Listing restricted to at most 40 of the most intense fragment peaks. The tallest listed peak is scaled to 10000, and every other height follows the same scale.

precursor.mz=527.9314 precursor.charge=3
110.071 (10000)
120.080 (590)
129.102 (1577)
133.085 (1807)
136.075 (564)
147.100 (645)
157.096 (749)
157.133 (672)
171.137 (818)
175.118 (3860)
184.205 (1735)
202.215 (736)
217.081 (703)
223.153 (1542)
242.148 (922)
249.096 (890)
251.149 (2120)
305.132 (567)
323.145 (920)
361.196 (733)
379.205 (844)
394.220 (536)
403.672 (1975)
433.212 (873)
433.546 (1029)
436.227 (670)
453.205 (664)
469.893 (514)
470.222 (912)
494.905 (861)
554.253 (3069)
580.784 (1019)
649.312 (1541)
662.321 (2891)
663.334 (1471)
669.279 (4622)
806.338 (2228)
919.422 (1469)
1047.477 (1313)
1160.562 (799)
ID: VGQHLQLHDTYDR
How sure: 0.99
Monoisotopic mass: 1580.7696 Da
Bond coverage: 11 of 12
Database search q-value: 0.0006
Precursor neutral mass: 1580.772 Da
Order taken from the database: Y11-D12
What each peak is: 175.118 = y1; 453.205 = y3; 554.253 = y4; 669.279 = y5; 806.338 = y6; 403.672 = y6 2+; 919.422 = y7; 1047.477 = y8; 1160.562 = y9; 580.784 = y9 2+; 649.312 = y10 2+; 433.212 = y10 3+; 494.905 = y12 3+; 157.096 = b2; 129.102 = a2; 217.081 = internal DT; 223.153 = internal HL-CO; 242.148 = internal LQ; 251.149 = internal HL; 323.145 = internal GQH; 379.205 = internal QHL; 436.227 = internal GQHL; 110.071 = immonium H; 136.075 = immonium Y; 433.546 = y10 3+ isotope

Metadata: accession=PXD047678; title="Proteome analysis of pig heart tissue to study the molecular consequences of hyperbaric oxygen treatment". The sample comes from Sus scrofa domesticus. Heart tissue minced, Triton X-100 extraction into pellet (myofilaments) and supernatant, SDS solubilisation, FASP digestion, C18/SCX stage-tip fractionation; nanoLC-MS/MS on Q Exactive, C18 column, data-dependent acquisition, positive mode. Enzyme used for proteolysis: trypsin. Fragmentation was carried out by HCD, with Q Exactive as the instrument.